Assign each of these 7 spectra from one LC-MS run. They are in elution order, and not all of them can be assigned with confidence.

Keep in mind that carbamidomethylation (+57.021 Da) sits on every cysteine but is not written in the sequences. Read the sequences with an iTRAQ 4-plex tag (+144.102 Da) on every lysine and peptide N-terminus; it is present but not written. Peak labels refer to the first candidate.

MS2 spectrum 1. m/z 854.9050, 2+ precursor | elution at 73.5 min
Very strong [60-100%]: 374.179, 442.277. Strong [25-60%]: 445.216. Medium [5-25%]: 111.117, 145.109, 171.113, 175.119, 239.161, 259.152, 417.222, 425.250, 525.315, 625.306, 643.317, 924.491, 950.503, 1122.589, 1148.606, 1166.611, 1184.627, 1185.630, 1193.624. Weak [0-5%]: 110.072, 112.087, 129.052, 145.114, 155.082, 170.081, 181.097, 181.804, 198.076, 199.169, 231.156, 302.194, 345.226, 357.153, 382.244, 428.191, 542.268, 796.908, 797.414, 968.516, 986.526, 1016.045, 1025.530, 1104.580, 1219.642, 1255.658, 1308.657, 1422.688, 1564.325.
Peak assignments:
175.119 → y1
345.226 → y3
442.277 → y4
259.152 → b1
374.179 → b2
445.216 → b3
542.268 → b4
643.317 → b5
425.250 → y4-NH3
525.315 → y5-H3PO4
968.516 → y10-H3PO4
1166.611 → y12-H3PO4
357.153 → b2-NH3
428.191 → b3-NH3
625.306 → b5-H2O
231.156 → a1
417.222 → a3
155.082 → int PG
171.113 → int GL
112.087 → imm. R-NH3
145.109 → cleaved tag
First choice: NDAPTPGTSTT(ph)PGLR
Confidence: 85%
Competing matches: NDAPTPGTS(ph)TTPGLR [5%]; NDAPT(ph)PGTSTTPGLR [5%]
Bonds covered: 8 of 14

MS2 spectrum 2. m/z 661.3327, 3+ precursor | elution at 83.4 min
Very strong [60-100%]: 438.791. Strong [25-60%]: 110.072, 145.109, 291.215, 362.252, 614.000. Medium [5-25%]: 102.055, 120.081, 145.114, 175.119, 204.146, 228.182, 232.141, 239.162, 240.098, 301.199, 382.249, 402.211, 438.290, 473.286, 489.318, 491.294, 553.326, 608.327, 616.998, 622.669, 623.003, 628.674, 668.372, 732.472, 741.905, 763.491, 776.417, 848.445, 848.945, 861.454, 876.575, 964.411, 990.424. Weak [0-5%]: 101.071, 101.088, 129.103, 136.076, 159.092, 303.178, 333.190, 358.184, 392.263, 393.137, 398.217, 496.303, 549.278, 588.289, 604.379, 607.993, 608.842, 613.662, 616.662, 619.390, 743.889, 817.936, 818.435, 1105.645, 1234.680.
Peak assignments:
291.215 → y1
362.252 → y2
491.294 → y3
763.491 → y4
382.249 → y4++
876.575 → y5
438.791 → y5++
496.303 → y6++
1105.645 → y7
553.326 → y7++
1234.680 → y8
668.372 → y9++
741.905 → y10++
232.141 → b1
333.190 → b2
473.286 → y3-H2O
608.842 → y8-H2O++
776.417 → y11-H3PO4++
402.211 → b3-H3PO4
549.278 → b4-H3PO4
204.146 → a1
628.674 → precursor-H3PO4+++
102.055 → imm. E
120.081 → imm. F
145.109 → cleaved tag
First choice: STS(ph)FTENDLKEAK
Confidence: 98%
Bonds covered: 12 of 12

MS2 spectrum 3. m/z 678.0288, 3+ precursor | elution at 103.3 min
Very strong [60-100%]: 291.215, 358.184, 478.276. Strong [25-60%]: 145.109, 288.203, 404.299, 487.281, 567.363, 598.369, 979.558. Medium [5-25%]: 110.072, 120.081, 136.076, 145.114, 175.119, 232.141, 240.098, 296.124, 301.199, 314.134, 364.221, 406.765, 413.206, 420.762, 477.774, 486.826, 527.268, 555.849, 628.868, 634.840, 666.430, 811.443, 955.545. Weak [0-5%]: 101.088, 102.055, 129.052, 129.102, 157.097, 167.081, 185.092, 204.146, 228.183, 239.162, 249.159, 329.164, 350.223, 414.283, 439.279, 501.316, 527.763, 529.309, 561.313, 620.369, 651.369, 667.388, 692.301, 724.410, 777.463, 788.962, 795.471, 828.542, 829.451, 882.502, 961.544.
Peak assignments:
291.215 → y1
404.299 → y2
567.363 → y3
666.430 → y4
795.471 → y5
882.502 → y6
979.558 → y7
788.962 → y11++
232.141 → b1
413.206 → b5++
527.268 → b7++
777.463 → y5-H2O
961.544 → y7-H2O
358.184 → b3-H3PO4
364.221 → b5-H3PO4++
420.762 → b6-H3PO4++
955.545 → b7-H3PO4
478.276 → b7-H3PO4++
634.840 → b10-H3PO4++
204.146 → a1
157.097 → int PS-CO
167.081 → int PS-H2O
185.092 → int PS
296.124 → int PSE-H2O
314.134 → int PSE
501.316 → int KLD
598.369 → int PKLD
102.055 → imm. E
136.076 → imm. Y
145.109 → cleaved tag
First choice: SGS(ph)PKLDPSEVYLK
Confidence: 98%
Bonds covered: 10 of 13

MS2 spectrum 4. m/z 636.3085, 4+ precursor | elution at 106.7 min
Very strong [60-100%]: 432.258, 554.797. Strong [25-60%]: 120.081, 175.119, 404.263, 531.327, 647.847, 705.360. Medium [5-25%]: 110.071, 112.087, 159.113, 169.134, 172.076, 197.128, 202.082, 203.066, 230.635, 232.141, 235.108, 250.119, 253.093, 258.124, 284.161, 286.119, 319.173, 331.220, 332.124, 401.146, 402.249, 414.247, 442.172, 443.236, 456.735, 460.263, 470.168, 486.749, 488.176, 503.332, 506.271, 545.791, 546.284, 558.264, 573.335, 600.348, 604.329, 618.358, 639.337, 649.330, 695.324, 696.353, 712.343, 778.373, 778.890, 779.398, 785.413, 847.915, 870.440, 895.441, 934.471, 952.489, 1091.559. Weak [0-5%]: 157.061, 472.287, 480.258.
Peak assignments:
175.119 → y1
331.220 → y2
460.263 → y3
230.635 → y3++
712.343 → y5
456.735 → y7++
506.271 → y8++
554.797 → y9++
604.329 → y10++
647.847 → y11++
705.360 → y12++
778.890 → y13++
232.141 → b1
319.173 → b2
432.258 → b3
531.327 → b4
618.358 → b5
443.236 → y3-NH3
558.264 → y4-NH3
695.324 → y5-NH3
895.441 → y7-NH3
1091.559 → y9-NH3
545.791 → y9-H2O++
546.284 → y9-NH3++
639.337 → y11-NH3++
696.353 → y12-H2O++
414.247 → b3-H2O
600.348 → b5-H2O
404.263 → a3
503.332 → a4
169.134 → int VP-CO
197.128 → int VP
202.082 → int SN
203.066 → int DS
235.108 → int SF
253.093 → int HD
284.161 → int SVP
649.330 → int PVSLHD
110.071 → imm. H
112.087 → imm. R-NH3
120.081 → imm. F
779.398 → y13++ isotope
First choice: SSIVSNS(ph)SFDSVPVSLHDERR
Confidence: 55%
Competing matches: SSIVSNSS(ph)FDSVPVSLHDERR [40%]

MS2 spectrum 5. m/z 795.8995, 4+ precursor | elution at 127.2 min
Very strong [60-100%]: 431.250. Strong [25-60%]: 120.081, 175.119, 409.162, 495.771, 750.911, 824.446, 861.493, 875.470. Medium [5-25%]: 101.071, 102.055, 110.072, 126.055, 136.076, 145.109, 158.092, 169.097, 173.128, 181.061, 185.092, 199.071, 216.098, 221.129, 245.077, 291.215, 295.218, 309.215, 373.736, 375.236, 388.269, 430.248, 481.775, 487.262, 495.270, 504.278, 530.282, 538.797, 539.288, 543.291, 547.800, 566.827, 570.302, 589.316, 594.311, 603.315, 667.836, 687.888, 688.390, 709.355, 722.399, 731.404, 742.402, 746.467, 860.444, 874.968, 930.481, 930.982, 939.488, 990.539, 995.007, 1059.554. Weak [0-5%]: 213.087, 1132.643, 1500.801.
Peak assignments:
175.119 → y1
375.236 → y3
504.278 → y4
731.404 → y6
860.444 → y7
1132.643 → y8
566.827 → y8++
687.888 → y10++
309.215 → b3++
746.467 → b4
373.736 → b4++
861.493 → b5
431.250 → b5++
990.539 → b6
495.771 → b6++
539.288 → b7++
603.315 → b8++
667.836 → b9++
158.092 → y1-NH3
722.399 → y11-H3PO4++
750.911 → y12-H3PO4++
824.446 → y13-H3PO4++
874.968 → y14-H3PO4++
939.488 → y15-H3PO4++
487.262 → b6-NH3++
1059.554 → b7-H2O
530.282 → b7-H2O++
594.311 → b8-H2O++
709.355 → b10-H2O++
216.098 → int SQ
245.077 → int ED
101.071 → imm. Q
102.055 → imm. E
120.081 → imm. F
145.109 → cleaved tag
688.390 → y10++ isotope
875.470 → y14-H3PO4++ isotope
First choice: KSLEDESQETFGS(ph)LEKENLESLR
Confidence: 99%
Bonds covered: 14 of 22

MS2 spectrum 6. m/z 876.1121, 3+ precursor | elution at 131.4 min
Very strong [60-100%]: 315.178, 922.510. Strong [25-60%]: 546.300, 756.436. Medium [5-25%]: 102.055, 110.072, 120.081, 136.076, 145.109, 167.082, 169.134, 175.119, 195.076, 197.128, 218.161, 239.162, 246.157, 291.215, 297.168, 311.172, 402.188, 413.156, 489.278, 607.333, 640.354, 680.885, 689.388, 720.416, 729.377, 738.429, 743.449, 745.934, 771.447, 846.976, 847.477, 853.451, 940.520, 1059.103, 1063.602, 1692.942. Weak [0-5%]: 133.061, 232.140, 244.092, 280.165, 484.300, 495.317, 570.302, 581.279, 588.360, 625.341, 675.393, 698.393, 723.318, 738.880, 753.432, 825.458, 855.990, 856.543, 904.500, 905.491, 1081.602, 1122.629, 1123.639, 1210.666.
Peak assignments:
175.119 → y1
232.140 → y2
489.278 → y5
546.300 → y6
756.436 → y8
246.157 → b1
413.156 → b2
723.318 → b5
825.458 → y9-H3PO4
922.510 → y10-H3PO4
1122.629 → y12-H3PO4
1692.942 → y16-H3PO4
846.976 → y16-H3PO4++
315.178 → b2-H3PO4
625.341 → b5-H3PO4
738.429 → b6-H3PO4
698.393 → b11-H3PO4++
218.161 → a1
169.134 → int PV-CO
197.128 → int PV
311.172 → int PVN
484.300 → int PNK
771.447 → int PNKSSI
145.109 → cleaved tag
847.477 → y16-H3PO4++ isotope
1123.639 → y12-H3PO4 isotope
First choice: TS(ph)PVNLPNKSSIPS(ph)PIGGSLGR
Confidence: 98%
Bonds covered: 8 of 21

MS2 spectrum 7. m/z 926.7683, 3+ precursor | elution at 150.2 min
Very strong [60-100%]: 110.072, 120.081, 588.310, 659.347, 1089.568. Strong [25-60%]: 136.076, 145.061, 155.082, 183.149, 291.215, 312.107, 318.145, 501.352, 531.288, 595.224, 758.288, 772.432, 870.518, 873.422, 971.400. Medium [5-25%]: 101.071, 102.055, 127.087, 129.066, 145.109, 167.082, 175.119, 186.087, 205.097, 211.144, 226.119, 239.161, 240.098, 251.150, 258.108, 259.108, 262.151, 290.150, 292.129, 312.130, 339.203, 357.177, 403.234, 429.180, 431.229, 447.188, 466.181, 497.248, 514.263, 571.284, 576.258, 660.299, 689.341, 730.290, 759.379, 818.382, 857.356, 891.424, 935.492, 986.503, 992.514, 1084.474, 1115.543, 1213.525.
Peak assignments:
175.119 → y1
262.151 → y2
531.288 → y5
588.310 → y6
659.347 → y7
772.432 → y8
935.492 → y9
992.514 → y10
1089.568 → y11
312.107 → b1
466.181 → b3
595.224 → b4
758.288 → b5
857.356 → b6
971.400 → b7
1084.474 → b8
1213.525 → b9
514.263 → y5-NH3
571.284 → y6-NH3
497.248 → b4-H3PO4
759.379 → b6-H3PO4
873.422 → b7-H3PO4
986.503 → b8-H3PO4
1115.543 → b9-H3PO4
730.290 → a5
127.087 → int PG-CO
129.066 → int AG
145.061 → int GS
155.082 → int PG
186.087 → int GQ
205.097 → int FG
226.119 → int QP
292.129 → int FGS
318.145 → int PGY
339.203 → int LAGP
357.177 → int NIE
431.229 → int PGYL
447.188 → int PGEY
660.299 → int PGEYVN
101.071 → imm. Q
102.055 → imm. E
120.081 → imm. F
136.076 → imm. Y
145.109 → cleaved tag
First choice: S(ph)PGEYVNIEFGSGQPGYLAGPATSR
Confidence: 99%
Bonds covered: 17 of 24

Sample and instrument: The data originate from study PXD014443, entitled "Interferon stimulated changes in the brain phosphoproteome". The sample originates from Mus musculus. The enzyme used for digestion was trypsin. Acquisition instrument: Q Exactive.